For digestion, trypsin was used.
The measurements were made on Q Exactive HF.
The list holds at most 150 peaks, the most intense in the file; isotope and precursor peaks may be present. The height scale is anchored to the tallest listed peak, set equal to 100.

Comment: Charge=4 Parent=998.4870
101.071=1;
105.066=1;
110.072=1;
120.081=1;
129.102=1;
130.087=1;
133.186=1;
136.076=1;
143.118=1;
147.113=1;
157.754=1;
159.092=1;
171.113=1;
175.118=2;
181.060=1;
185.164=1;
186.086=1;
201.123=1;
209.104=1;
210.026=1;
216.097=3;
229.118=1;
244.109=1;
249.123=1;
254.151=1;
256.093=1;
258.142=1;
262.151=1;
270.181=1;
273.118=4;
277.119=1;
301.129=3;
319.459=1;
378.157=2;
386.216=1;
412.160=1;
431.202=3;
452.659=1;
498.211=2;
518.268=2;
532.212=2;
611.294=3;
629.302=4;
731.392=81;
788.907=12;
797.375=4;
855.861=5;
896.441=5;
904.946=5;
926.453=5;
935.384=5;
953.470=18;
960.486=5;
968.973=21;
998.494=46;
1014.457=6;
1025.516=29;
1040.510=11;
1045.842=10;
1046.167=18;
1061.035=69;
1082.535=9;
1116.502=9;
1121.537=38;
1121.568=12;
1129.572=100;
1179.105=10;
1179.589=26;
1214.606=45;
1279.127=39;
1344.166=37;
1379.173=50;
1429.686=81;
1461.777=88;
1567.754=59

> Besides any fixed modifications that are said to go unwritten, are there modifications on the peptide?
Yes, it bears deamidation on N23.

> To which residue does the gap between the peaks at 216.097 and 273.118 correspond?
The residue matching the gap of 57.021 is glycine (G), residue mass 57.021.

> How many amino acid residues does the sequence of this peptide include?
A total of 35 residues.

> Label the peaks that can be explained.
1129.572 [y19++]; 1461.777 [y12]; 1429.686 [y25++]; 731.392 [y12++]; 1061.035 [y18++]; 1567.754 [y27++]; 1379.173 [y24++]; 1214.606 [y21++]; 1279.127 [y22++]; 1121.537 [y29+++]; 1025.516 [y17++]; 968.973 [y16++]; 953.470 [y25+++]; 788.907 [y13++]; 1179.105 [y20++]; 1116.502 [b10-NH3]; 904.946 [y15++]; 896.441 [y15-NH3++]; 629.302 [b6]; 273.118 [b3]; 611.294 [b6-H2O]; 216.097 [b2]; 301.129 [int(GWG)]; 498.211 [b5-H2O]; 175.118 [y1]; 244.109 [int(GW)]; 229.118 [int(VE)]; 201.123 [int(VE-CO)]; 249.123 [int(EF-CO)]; 277.119 [int(EF)]; 171.113 [int(GI)]; 120.081 [immonium F]; 143.118 [int(GI-CO)]; 159.092 [immonium W]; 270.181 [int(GIV)]; 256.093 [b3-NH3]; 209.104 [int(HA)]; 110.072 [immonium H]; 186.086 [int(QG)]; 101.071 [immonium Q]

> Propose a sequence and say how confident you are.
1. SQGWGIVEFETAEEAVHAIQTMN(deam)GQMFMNRPLLVR: high, 98%